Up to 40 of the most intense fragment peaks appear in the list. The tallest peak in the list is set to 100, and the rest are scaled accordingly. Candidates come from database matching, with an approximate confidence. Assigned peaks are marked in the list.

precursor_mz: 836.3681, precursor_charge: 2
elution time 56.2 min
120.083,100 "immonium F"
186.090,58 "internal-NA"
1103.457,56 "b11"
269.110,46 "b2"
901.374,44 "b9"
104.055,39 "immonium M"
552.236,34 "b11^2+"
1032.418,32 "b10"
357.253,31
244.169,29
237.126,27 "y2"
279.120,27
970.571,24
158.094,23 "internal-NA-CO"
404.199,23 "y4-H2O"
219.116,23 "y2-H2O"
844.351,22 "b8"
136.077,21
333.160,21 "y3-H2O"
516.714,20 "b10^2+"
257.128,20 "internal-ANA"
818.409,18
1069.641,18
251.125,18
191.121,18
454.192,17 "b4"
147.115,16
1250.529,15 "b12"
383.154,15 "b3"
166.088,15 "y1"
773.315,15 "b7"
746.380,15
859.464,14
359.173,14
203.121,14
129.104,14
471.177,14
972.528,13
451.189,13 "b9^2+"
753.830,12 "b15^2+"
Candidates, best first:
1. MHNASTMAGMAFANAF (99%)
Elemental formula: C71H106N20O21S3
Intensity explained: 69%
Precursor neutral mass: 1670.722 Da
Specificity: one end was not made by the enzyme

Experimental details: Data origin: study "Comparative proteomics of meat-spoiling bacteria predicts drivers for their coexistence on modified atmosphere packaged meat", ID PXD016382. Proteins were cut into peptides with trypsin. How were the spectra acquired? On Q Exactive HF-X, using HCD.